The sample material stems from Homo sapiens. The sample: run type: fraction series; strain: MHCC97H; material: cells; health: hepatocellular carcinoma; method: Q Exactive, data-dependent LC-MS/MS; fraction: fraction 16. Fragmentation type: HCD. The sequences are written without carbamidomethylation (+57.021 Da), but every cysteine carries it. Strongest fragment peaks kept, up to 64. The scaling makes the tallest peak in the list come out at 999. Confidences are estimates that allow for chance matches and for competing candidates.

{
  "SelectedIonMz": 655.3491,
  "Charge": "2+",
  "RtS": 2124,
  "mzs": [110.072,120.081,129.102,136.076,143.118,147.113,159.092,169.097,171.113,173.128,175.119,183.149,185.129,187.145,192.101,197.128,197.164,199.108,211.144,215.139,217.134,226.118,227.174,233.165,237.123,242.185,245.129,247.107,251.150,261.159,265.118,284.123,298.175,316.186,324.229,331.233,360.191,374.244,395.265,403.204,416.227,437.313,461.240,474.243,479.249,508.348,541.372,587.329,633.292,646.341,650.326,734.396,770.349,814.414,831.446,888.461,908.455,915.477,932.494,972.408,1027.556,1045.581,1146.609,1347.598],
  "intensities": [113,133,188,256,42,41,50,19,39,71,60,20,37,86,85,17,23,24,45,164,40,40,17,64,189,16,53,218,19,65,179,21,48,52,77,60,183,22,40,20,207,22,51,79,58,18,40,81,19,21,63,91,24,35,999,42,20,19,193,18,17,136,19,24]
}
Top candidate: YTLTPFLANNR
Assignment confidence: high
Also possible: none
Formula: C60H92N16O17 | Monoisotopic mass: 1308.6826 Da | Error: +0.8 ppm | Bonds covered: 8 of 10 | Protein's organism: Homo sapiens | Observed mass: 1308.684 Da | Stretches of unproven order: Y1-T2
Identified fragments: {"y7": 831.446, "immonium Y": 136.076, "b2-H2O": 247.107, "y7^2": 416.227, "y8": 932.494, "a2": 237.123, "b3-H2O": 360.191, "b2": 265.118, "int TL": 215.139, "y9": 1045.581, "immonium F": 120.081, "y6": 734.396, "int TL-CO": 187.145, "y5": 587.329, "y4": 474.243, "int FL": 261.159, "int FL-CO": 233.165, "y1": 175.119, "b4": 479.249, "int PF": 245.129, "int TLT": 316.186, "b4-H2O": 461.240, "int TLT-H2O": 298.175, "int PF-CO": 217.134, "int TP-CO": 171.113, "int LA": 185.129, "y7-NH3": 814.414, "int TP": 199.108, "precursor-H2O^2": 646.341, "y3": 403.204, "int TL-H2O": 197.128}